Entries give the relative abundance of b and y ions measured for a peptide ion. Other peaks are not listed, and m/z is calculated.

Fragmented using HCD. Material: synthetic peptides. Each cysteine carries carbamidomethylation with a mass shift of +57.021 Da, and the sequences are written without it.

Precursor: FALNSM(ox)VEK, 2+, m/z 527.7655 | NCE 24
147.113|90 = y1+; 219.113|759 = b2+; 276.155|50 = y2+; 332.197|90 = b3+; 375.224|30 = y3+
418.713|290 = y7++; 446.240|40 = b4+; 454.231|50 = y8++; 522.259|40 = y4+; 609.291|200 = y5+
723.334|490 = y6+; 836.418|999 = y7+; 907.455|240 = y8+

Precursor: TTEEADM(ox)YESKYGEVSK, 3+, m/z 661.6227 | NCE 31
147.113|340 = y1+; 203.103|999 = b2+; 234.145|789 = y2+; 332.145|70 = b3+; 333.213|370 = y3+
405.721|30 = y7++; 449.237|100 = y8++; 461.188|50 = b4+; 462.256|60 = y4+; 513.759|30 = y9++
519.277|380 = y5+; 595.290|200 = y10++; 668.808|360 = y11++; 682.341|559 = y6+; 726.322|390 = y12++
761.840|729 = y13++; 810.436|190 = y7+; 826.361|589 = y14++; 890.883|699 = y15++; 897.468|659 = y8+
941.407|140 = y16++; 1026.510|390 = y9+; 1189.573|340 = y10+; 1451.636|60 = y12+; 1522.673|40 = y13+

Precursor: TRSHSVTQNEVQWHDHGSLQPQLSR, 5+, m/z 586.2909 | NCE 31
175.119|50 = y1+; 241.627|40 = b4++; 262.151|70 = y2+; 285.143|90 = b5++; 300.677|320 = y5++
334.677|50 = b6++; 375.235|180 = y3+; 385.201|40 = b7++; 449.230|60 = b8++; 482.247|80 = b4+
503.294|130 = y4+; 506.252|140 = b9++; 564.273|10 = b14+++; 569.279|80 = b5+; 570.773|270 = b10++
600.346|999 = y5+; 620.307|80 = b11++; 648.302|30 = b16+++; 667.309|90 = b17+++; 668.347|100 = b6+
684.337|80 = b12++; 696.319|190 = b18+++; 734.014|40 = b19+++; 769.395|40 = b7+; 776.700|40 = b20+++
777.376|60 = b13++; 780.887|20 = y13++; 845.906|20 = b14++; 897.454|20 = b8+; 903.419|20 = b15++
1000.460|20 = b17++; 1043.976|20 = b18++; 1100.518|10 = b19++; 1140.539|20 = b10+

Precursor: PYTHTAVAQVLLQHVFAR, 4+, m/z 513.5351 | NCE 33
175.119|549 = y1+; 246.156|80 = y2+; 250.119|150 = b4++; 261.123|160 = b2+; 300.642|420 = b5++
315.180|280 = y5++; 336.161|490 = b6++; 379.209|160 = y6++; 385.695|190 = b7++; 393.224|440 = y3+
421.214|150 = b8++; 435.751|320 = y7++; 485.243|410 = b9++; 492.293|999 = y4+; 499.230|150 = b4+
534.777|80 = b10++; 541.827|300 = y9++; 605.856|50 = y10++; 629.352|979 = y5+; 641.375|270 = y11++
671.315|300 = b6+; 757.410|729 = y6+; 770.383|210 = b7+; 841.420|190 = b8+; 870.494|639 = y7+
969.479|170 = b9+; 983.578|410 = y8+; 1068.547|60 = b10+; 1082.647|180 = y9+